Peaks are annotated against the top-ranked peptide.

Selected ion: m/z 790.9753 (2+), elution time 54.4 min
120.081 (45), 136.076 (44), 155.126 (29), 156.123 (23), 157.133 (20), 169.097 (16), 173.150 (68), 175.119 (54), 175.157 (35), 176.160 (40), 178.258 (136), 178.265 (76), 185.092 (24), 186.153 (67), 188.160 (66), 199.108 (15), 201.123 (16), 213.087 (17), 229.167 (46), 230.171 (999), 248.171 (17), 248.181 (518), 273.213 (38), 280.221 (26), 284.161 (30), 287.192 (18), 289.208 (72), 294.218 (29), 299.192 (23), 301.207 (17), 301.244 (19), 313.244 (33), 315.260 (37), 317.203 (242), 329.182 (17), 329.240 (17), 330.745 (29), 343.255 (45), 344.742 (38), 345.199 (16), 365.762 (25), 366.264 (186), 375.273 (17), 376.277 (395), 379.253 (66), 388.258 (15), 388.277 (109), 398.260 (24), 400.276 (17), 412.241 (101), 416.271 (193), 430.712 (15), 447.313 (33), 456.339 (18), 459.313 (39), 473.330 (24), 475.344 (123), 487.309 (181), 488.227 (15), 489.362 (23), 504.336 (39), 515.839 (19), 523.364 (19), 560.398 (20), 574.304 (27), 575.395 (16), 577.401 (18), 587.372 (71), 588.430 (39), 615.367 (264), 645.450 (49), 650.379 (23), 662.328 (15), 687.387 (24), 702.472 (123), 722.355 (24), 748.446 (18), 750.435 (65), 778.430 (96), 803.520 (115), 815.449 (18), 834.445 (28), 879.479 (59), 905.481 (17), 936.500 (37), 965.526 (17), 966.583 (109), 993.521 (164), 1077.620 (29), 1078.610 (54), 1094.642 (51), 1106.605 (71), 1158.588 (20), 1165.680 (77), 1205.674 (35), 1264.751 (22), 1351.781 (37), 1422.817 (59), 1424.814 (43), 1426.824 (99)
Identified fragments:
immonium Y	136.076
intact tag	230.171
a1	289.208
b1	317.203
TGGI internal	329.182
y1	376.277
a2	388.277
b2-H2O	398.260
b2	416.271
a3	459.313
y2	475.344
b3	487.309
a4	587.372
y3	588.430
b4	615.367
y4	645.450
y5	702.472
a5	750.435
b5	778.430
y6	803.520
b6	879.479
b7	936.500
a8	965.526
y7	966.583
b8	993.521
y8-NH3	1077.620
a9	1078.610
y8	1094.642
b9	1106.605
y9	1165.680
b10	1205.674
y10	1264.751
Best match: [+229.1629]-SVAQYTGGIVK[+229.1629]
Estimated probability: 99%
Also possible: none
Chemical formula: C66[13C]8H123N15[15N]2O20; Monoisotopic mass: 1579.9339 Da; Error: +1.3 ppm; Intensity explained: 58%; Backbone bonds with an ion: 10 of 10; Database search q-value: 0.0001

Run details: The origin of the sample is Cricetulus griseus. Experimental condition: tmt channels: CHO-K1-IgG cells, CHL-YN-IgG cells, lung tissue (triplicates); fraction: 24. The enzyme used for digestion was trypsin. MS2 spectra: HCD, acquired on Orbitrap Fusion Lumos.